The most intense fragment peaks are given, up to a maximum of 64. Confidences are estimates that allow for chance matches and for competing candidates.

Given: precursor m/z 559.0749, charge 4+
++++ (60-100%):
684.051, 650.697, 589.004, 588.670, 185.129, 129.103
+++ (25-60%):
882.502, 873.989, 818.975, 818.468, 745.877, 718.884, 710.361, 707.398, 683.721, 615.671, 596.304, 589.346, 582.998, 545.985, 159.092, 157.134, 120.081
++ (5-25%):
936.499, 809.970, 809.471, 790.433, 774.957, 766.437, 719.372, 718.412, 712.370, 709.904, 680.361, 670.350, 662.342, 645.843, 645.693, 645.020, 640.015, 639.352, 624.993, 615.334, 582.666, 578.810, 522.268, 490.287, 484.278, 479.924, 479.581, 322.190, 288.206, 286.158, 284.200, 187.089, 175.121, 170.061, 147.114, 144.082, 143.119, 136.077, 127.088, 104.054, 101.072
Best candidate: IAVWQSLGILPRNPDREIR
Estimated probability: 0.99
Mods: none; Intensity explained: 53%; Cleavages seen: 9 of 18; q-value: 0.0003; Source protein: Carbon monoxide dehydrogenase (DEACI_1092, A0A8S0W798); Neutral mass: 2232.270 Da; Order not fixed by the main ion series: G8-E17
Labelled peaks: 101.072 [immonium Q], 157.134 [a2], 159.092 [immonium W], 175.121 [y1], 185.129 [b2], 284.200 [b3], 286.158 [internal VW], 288.206 [y2], 545.985 [y14^3], 588.670 [y15^3], 589.004 [y15^3+i], 650.697 [y16^3], 683.721 [y17^3], 684.051 [y17^3+i], 707.398 [y18^3], 709.904 [y12-NH3^2], 718.412 [y12^2], 766.437 [y13-NH3^2], 774.957 [y13^2], 809.471 [y14-H2O^2], 809.970 [y14-H2O^2+i], 818.468 [y14^2], 818.975 [y14^2+i], 873.989 [y15-NH3^2], 882.502 [y15^2]

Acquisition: Material from Acididesulfobacillus acetoxydans was analysed. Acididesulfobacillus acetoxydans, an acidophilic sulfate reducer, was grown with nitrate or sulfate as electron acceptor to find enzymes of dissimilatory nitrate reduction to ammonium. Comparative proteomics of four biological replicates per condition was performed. The sample was digested using trypsin. Mass spectrometer: Orbitrap Exploris 480. Fragmentation method: HCD.